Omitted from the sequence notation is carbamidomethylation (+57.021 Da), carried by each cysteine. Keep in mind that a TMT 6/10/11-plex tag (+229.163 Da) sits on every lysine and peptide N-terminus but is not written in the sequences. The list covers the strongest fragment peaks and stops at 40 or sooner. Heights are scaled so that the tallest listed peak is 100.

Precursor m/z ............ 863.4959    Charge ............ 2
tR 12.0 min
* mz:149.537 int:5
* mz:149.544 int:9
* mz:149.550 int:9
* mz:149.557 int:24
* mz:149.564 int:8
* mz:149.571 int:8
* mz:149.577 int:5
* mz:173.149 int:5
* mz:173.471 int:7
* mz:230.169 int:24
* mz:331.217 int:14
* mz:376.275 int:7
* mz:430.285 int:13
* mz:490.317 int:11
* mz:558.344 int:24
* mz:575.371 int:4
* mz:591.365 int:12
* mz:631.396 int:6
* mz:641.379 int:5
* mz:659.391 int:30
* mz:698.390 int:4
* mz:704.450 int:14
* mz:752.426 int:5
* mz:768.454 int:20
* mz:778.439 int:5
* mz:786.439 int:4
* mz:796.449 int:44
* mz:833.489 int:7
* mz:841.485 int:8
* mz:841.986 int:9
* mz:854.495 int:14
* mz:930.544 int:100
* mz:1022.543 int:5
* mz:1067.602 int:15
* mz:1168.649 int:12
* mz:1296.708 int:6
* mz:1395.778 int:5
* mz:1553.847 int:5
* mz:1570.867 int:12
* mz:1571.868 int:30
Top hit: TVQTHPELTGGK (99%)
Matched intensity: 72%
Cleavages seen: 10 of 11
Protein: D-amino-acid oxidase-like protein (CTHT_0037050, G0S7P3)
Observed mass: 1724.977 Da
Order not shown by the fragments: none
Peaks accounted for: y7 (930.544) | b5 (796.449) | b4 (659.391) | b3 (558.344) | tag ion (230.169) | a5 (768.454) | y8 (1067.602) | b1 (331.217) | prec-H2O++ (854.495) | y5 (704.450) | b2 (430.285) | y4 (591.365) | y9 (1168.649) | y3 (490.317) | y6 (833.489) | y1 (376.275) | y10 (1296.708) | a4 (631.396) | b5-H2O (778.439) | b4-H2O (641.379) | y11 (1395.778) | b7 (1022.543) | y11++ (698.390)

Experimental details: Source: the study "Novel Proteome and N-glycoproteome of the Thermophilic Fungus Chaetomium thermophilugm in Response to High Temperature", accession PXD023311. The sample was obtained from Thermochaetoides thermophila. Digestion enzyme: trypsin. Mass spectrometer: Q Exactive Plus. Fragmentation method: HCD.